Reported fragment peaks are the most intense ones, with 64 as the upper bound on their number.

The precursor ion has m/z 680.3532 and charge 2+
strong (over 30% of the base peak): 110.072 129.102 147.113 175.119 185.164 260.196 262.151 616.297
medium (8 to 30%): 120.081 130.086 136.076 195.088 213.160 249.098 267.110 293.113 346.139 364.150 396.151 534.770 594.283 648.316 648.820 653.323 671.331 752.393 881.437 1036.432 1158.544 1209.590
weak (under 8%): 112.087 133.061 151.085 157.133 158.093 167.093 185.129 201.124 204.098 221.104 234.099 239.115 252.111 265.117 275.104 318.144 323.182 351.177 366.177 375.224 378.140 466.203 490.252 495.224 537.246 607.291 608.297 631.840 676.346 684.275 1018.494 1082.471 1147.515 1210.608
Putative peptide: IVEHEVIYDSR (90%)
Mods: none
Formula: C60H94N16O20
Calculated monoisotopic mass: 1358.6830 Da
Error: +6.5 ppm
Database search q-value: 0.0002
From protein: DUF8035 domain-containing protein (NCU00627, Q7SI25)
Species: Neurospora crassa
Precursor neutral mass: 1358.692 Da
Residues whose order the peaks leave open: I1-V2, I7-D9
Peak annotations: imm H (110.072); y2 (262.151); y1 (175.119); a2 (185.164); y7 (881.437); y6 (752.393); b2 (213.160); imm Y (136.076); y5 (653.323); internal EHE (396.151); b5 (608.297); y8 (1018.494); y1-NH3 (158.093); internal VEH (366.177); internal EHE-H2O (378.140); imm R-NH3 (112.087)

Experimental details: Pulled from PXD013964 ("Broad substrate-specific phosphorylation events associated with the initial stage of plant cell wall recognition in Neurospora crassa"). Sample from Neurospora crassa. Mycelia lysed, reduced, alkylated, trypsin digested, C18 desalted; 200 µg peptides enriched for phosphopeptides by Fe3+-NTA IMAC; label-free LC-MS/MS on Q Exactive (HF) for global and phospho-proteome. Experimental condition: strain: FGSC 2489; genotype: wild type; medium: Vogel's salts, pre-grown on 2% sucrose; treatment: glucomannodextrins; dose: 2 mM; time: 2 minute. The digestion used trypsin.